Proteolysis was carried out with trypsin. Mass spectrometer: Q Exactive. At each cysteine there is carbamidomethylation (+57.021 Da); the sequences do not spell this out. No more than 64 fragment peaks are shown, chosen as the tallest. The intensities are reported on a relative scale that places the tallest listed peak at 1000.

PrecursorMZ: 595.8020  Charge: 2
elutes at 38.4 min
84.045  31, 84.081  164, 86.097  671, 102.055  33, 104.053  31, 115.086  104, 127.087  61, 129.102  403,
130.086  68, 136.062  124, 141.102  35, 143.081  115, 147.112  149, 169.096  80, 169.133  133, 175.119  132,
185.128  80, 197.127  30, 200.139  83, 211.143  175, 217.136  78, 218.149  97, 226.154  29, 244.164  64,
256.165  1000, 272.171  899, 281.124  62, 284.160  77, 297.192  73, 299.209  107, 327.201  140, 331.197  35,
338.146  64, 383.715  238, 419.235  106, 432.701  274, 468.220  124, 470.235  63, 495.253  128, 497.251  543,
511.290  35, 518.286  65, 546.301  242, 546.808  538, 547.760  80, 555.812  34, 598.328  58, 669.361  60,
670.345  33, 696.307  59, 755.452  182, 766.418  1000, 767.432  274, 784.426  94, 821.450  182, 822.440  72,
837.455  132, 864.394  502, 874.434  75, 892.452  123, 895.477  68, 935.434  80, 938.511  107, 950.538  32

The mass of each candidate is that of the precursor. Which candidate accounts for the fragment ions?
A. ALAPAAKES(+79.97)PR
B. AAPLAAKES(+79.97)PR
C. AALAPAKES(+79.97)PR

Answer: C
Matched b and y ions stand at 7 for A, 4 for B and 10 for C.

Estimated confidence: 0.99
Fragment matches:
84.045  imm E-H2O
84.081  imm K-NH3
86.097  imm L/I
102.055  imm E
115.086  a2
141.102  AP-CO internal
143.081  b2
169.096  AP internal
175.119  y1
185.128  AL internal
200.139  AK internal
256.165  b3
272.171  y2
297.192  PAK internal
299.209  a4
327.201  b4
383.715  y7-H3PO4++
419.235  y8-H3PO4++
432.701  y7++
468.220  y8++
470.235  y4-H3PO4
511.290  y10-H3PO4++
546.808  precursor-H3PO4++
598.328  y5-H3PO4
669.361  y6-H3PO4
696.307  y5
766.418  y7-H3PO4
821.450  b9-H3PO4
837.455  y8-H3PO4
864.394  y7
935.434  y8
950.538  y9-H3PO4